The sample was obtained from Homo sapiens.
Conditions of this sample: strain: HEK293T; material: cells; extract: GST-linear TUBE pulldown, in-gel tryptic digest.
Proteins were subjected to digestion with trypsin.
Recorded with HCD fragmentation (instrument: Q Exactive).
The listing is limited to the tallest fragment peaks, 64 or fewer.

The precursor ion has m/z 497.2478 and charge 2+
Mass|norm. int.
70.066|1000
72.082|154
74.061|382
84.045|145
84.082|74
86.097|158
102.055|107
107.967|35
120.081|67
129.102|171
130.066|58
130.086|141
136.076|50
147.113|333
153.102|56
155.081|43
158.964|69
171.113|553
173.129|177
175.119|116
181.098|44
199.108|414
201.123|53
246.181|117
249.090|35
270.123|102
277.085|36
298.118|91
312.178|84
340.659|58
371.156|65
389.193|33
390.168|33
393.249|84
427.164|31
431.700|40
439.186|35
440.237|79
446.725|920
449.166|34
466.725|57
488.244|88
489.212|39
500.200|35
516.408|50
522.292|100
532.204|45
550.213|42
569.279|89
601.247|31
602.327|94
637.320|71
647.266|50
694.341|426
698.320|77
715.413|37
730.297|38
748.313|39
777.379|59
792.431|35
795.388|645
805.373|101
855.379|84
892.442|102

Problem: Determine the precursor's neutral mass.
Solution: Neutral mass = 2 × (m/z − 1.00728) = 992.481 Da.

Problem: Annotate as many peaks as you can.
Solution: 147.11: y1+ +K; 246.18: y2+ +V; 393.25: y3+ +F; 522.29: y4+ +E; 637.32: y5+ +D; 694.34: y6+ +G; 795.39: y7+ +T; 892.44: y8+ +P; 446.73: y8++; 199.11: b2+ +TP; 601.25: b6+; 748.31: b7+ +F; 129.10: y1-H2O+; 130.09: y1-NH3+; 777.38: y7-H2O+; 389.19: y7-H2O++; 181.10: b2-H2O+; 74.06: a1+; 171.11: a2+; 488.24: parent-H2O++; 371.16: PTGD internal; 449.17: GDEF internal; 500.20: PTGDE internal; 647.27: PTGDEF internal; 70.07: imm(P); 72.08: imm(V); 84.05: imm(E-H2O); 84.08: imm(K-NH3); 102.06: imm(E); 120.08: imm(F)

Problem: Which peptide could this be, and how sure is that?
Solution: TPTGDEFVK
ID confidence: 0.99